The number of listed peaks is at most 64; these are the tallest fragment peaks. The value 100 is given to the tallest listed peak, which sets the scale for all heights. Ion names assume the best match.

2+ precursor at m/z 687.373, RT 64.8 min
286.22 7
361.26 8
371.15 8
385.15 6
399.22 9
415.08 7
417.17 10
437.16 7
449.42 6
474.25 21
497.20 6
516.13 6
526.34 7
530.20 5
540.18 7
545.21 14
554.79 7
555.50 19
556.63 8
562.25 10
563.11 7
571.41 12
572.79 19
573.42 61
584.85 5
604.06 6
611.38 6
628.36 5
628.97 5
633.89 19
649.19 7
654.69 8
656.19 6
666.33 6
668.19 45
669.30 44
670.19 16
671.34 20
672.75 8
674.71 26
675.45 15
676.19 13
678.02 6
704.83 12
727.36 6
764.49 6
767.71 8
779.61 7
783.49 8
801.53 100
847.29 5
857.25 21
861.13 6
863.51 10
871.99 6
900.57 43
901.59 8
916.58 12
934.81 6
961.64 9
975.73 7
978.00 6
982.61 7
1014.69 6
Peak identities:
- y(7), 801.53
- y(5)-H2O or b(5)-H2O, 555.50
- y(5) or b(5), 573.42
Top hit: MVIQTPMTLSPR
Conf.: possible
Other possibilities: none

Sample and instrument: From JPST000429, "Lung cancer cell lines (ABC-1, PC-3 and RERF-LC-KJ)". This sample is of Homo sapiens origin. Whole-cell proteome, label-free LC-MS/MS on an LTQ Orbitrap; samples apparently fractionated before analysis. Enzyme used for proteolysis: trypsin. Spectra were acquired by CID fragmentation; the instrument was LTQ Orbitrap. Fragments were measured at unit resolution, so match them within 0.5 m/z.